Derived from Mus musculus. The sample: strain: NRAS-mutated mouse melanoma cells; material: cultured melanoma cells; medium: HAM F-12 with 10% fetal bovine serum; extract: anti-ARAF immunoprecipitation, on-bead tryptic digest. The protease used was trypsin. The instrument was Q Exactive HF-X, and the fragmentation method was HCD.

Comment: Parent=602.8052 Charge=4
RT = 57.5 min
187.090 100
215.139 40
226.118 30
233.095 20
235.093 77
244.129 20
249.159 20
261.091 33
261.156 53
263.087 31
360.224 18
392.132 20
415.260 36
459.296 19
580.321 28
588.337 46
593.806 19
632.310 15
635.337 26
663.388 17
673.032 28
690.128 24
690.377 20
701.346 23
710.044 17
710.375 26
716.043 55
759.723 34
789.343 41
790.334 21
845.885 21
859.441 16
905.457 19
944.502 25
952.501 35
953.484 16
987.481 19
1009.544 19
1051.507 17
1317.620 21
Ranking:
1) MMEIMTREVQTNDLKEVVNK - 0.99
Calculated monoisotopic mass: 2407.1909 Da; Precursor error: +0.3 ppm; Share of listed intensity explained: 50%; Bond coverage: 10 of 19; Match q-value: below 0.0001; Stretches of unproven order: M5-Q10, T11-D13, L14-K15, N19-K20
Peaks accounted for:
internal MT	233.095
a2	235.093
y2-NH3	244.129
internal ME	261.091
y2	261.156
b2	263.087
y3	360.224
b3	392.132
y7++	415.260
y4	459.296
y10++	580.321
y5	588.337
y16+++	635.337
y17+++	673.032
y18+++	716.043
y19+++	759.723
y16++	952.501